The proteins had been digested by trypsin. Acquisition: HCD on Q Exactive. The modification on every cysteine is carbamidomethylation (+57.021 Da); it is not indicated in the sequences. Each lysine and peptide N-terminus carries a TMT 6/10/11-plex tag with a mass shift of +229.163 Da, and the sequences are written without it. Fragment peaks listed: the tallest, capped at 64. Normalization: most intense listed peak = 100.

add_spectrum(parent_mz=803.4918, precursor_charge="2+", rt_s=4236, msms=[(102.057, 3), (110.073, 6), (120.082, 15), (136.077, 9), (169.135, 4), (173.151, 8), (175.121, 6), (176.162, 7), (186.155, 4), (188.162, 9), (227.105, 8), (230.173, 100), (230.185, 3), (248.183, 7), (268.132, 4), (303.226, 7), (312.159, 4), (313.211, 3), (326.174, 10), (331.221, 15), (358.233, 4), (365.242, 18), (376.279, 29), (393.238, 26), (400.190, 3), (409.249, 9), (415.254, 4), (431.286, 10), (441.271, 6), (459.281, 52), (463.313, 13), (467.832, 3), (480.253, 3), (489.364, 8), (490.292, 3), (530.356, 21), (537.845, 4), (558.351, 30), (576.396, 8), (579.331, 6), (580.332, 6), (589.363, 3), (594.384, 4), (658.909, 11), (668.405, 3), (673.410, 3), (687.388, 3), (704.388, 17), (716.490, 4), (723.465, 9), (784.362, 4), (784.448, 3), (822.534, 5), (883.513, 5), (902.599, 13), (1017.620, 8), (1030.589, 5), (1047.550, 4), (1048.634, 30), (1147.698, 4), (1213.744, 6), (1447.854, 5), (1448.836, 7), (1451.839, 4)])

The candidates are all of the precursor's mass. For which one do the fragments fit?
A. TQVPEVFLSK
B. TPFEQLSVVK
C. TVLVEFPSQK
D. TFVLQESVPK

The answer is TQVPEVFLSK, option A. Number of matched b and y ions: 13 for A, 4 for B, 2 for C and 2 for D.

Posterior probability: 99%
Peak annotations: 376.279 [y1], 463.313 [y2], 576.396 [y3], 723.465 [y4], 822.534 [y5], 1048.634 [y7], 1147.698 [y8], 331.221 [b1], 459.281 [b2], 558.351 [b3], 784.448 [b5], 883.513 [b6], 1030.589 [b7], 441.271 [b2-H2O], 303.226 [a1], 431.286 [a2], 530.356 [a3], 227.105 [internal-PE], 326.174 [internal-VPE], 102.057 [E immonium], 120.082 [F immonium], 230.173 [intact tag]